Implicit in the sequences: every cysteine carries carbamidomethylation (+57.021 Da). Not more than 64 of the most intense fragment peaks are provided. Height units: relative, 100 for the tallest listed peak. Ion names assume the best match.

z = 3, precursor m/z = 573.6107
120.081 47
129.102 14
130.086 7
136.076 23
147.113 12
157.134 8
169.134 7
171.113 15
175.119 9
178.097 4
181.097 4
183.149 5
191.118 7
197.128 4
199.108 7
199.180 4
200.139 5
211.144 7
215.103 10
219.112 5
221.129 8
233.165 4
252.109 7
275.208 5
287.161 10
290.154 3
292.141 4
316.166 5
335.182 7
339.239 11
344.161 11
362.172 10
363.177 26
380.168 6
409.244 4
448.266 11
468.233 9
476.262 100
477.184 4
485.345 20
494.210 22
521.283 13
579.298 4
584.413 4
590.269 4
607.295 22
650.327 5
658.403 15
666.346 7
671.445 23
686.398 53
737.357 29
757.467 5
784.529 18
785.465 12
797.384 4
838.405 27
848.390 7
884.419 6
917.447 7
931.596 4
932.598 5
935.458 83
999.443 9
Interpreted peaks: 147.113 [y1]; 409.244 [y3]; 666.346 [y5]; 797.384 [y6]; 884.419 [y7]; 999.443 [y8]; 252.109 [b2]; 380.168 [b3]; 494.210 [b4]; 607.295 [b5]; 129.102 [y1-H2O]; 130.086 [y1-NH3]; 477.184 [b4-NH3]; 590.269 [b5-NH3]; 579.298 [a5]; 136.076 [imm(Y)]
Interpretation: NHQNLLDSMEQYVK
Conf.: confident
Also possible: -
Modifications: none; Chemical formula: C73H115N21O25S; Bond coverage: 10 of 13; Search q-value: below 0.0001; Source protein: ubiquitinyl hydrolase 1 (usp9, A0A8C4EQJ1); Residues: 1763-1776; Measured neutral mass: 1717.810 Da

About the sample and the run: The sample was prepared from Dicentrarchus labrax. Peptides were produced with trypsin as the protease. Source instrument: Q Exactive.